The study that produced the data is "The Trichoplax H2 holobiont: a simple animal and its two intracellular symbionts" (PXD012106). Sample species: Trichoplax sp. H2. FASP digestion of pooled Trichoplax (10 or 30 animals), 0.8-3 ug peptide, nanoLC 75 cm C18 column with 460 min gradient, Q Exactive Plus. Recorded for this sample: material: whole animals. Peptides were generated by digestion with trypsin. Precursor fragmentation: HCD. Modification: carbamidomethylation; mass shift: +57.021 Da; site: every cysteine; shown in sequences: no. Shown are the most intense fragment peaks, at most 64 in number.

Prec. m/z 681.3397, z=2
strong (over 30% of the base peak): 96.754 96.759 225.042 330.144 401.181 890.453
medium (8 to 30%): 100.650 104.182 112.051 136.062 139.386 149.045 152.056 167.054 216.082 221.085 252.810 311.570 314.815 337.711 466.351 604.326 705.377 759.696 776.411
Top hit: (-17.03)-QFAAANATAGTVEK
ID confidence: highly likely, 90%
Could also be: none close
Modified residues: cyclisation to pyroglutamate on the N-terminus
Formula: C59H92N16O21
Theoretical neutral mass: 1360.6623 Da
Matched intensity: 41%
Backbone bonds with an ion: 6 of 13
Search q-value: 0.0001
Observed mass: 1360.665 Da
Assigned peaks:
330.144 → b3
401.181 → b4
604.326 → y6
705.377 → y7
776.411 → y8
890.453 → y9